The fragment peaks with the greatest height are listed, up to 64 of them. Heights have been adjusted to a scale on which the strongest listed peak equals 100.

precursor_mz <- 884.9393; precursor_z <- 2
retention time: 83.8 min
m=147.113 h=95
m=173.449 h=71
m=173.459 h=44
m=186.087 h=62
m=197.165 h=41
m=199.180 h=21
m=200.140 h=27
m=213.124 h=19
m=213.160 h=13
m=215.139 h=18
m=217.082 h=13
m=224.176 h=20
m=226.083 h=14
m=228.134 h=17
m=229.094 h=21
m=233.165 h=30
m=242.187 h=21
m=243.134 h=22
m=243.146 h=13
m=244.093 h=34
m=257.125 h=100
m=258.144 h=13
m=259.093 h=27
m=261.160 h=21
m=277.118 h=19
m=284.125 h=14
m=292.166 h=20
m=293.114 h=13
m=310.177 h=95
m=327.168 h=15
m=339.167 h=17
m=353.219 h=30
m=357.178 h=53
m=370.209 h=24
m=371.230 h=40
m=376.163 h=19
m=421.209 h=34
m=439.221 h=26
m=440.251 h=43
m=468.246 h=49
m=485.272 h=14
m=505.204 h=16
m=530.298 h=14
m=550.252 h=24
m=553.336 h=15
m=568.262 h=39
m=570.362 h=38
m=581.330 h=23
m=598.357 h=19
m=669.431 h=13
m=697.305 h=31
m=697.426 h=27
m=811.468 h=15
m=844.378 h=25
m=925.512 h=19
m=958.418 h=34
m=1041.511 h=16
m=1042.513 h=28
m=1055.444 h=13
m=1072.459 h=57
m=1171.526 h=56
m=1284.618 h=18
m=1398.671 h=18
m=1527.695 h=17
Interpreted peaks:
ion	m/z
y1	147.113
internal NI-CO	200.140
internal IV	213.160
internal LE-CO	215.139
b2-H2O	224.176
internal EN-H2O	226.083
internal NI	228.134
internal NN	229.094
b2	242.187
internal LE	243.134
internal EN	244.093
internal EE	259.093
internal FE	277.118
y2-H2O	292.166
internal EY	293.114
y2	310.177
internal LEN-H2O	339.167
b3-H2O	353.219
internal LEN	357.178
b3	371.230
internal NNF	376.163
y3-H2O	421.209
y3	439.221
b4-NH3	468.246
b4	485.272
internal NNFE	505.204
y4-H2O	550.252
y4	568.262
a5	570.362
b5-NH3	581.330
b5	598.357
a6	669.431
y5	697.305
b6	697.426
b7	811.468
y6	844.378
b8	925.512
y7	958.418
y8	1072.459
y9	1171.526
y10	1284.618
y12	1527.695
Best hit: KLENIVNNFEEEYK
Confidence in the match: near certain, 99%
Mods: none
Elemental formula: C79H121N19O27
Calculated mass: 1767.8679 Da
Protein: ATP--cob(I)alamin adenosyltransferase (HMPREF0397_1337, D5RDQ2)
Location: 1109-1122
Taxon: Fusobacterium nucleatum

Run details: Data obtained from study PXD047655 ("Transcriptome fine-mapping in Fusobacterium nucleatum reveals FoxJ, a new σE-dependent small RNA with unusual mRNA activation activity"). The origin of the sample is Fusobacterium nucleatum subsp. nucleatum ATCC 23726. Sample details: strain: ATCC 23726; material: cells; genome: NZ_CP028109.1. Digested with trypsin. Fragmentation: HCD; instrument: Orbitrap Fusion.